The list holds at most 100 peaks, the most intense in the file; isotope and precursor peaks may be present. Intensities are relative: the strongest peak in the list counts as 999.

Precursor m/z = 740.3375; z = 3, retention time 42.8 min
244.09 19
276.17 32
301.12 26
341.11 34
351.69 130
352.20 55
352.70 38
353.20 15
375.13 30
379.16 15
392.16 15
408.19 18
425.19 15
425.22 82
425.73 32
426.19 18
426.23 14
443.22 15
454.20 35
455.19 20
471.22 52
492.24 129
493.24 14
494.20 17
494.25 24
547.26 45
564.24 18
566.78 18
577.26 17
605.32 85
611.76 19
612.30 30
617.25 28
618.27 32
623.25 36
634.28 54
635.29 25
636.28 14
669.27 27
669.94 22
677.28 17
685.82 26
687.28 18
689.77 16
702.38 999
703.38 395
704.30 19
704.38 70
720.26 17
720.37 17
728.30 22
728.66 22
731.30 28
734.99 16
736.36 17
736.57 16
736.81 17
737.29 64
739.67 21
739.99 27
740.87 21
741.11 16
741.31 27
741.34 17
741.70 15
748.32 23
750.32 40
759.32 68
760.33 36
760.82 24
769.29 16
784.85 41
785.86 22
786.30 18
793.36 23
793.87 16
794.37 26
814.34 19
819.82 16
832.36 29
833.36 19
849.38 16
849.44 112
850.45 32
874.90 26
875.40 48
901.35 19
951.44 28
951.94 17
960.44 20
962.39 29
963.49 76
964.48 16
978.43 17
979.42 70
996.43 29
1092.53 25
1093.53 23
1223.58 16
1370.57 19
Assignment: GNEGLYNTFMENFPITDTR, 99%
Mods: none
Chemical formula: C97H143N25O33S
Intensity explained: 71%
Cleavages seen: 12 of 18
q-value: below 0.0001
Peak assignments: 492.24: y4, 605.32: y5, 702.38: y6, 351.69: y6++, 849.44: y7, 425.22: y7++, 963.49: y8, 1092.53: y9, 1223.58: y10, 612.30: y10++, 685.82: y11++, 793.36: y13++, 874.90: y14++, 301.12: b3, 471.22: b5, 634.28: b6, 748.32: b7, 849.38: b8, 996.43: b9, 1370.57: b12, 784.85: y13-NH3++, 951.44: y16-NH3++, 341.11: b4-NH3, 454.20: b5-NH3, 617.25: b6-NH3, 731.30: b7-NH3, 978.43: b9-H2O, 979.42: b9-NH3, 244.09: internal-NE, 375.13: internal-MEN, 379.16: internal-YNT, 352.20: y6++ isotope, 352.70: y6++ 2nd isotope, 425.73: y7++ isotope, 493.24: y4 isotope, 635.29: b6 isotope, 703.38: y6 isotope, 704.38: y6 2nd isotope, 793.87: y13++ isotope, 794.37: y13++ 2nd isotope, 850.45: y7 isotope, 875.40: y14++ isotope, 951.94: y16-NH3++ isotope, 1093.53: y9 isotope

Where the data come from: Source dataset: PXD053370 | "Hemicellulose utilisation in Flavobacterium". The sample is from Flavobacterium sp. F52. Proteins were digested with trypsin. Which instrument? Orbitrap Fusion.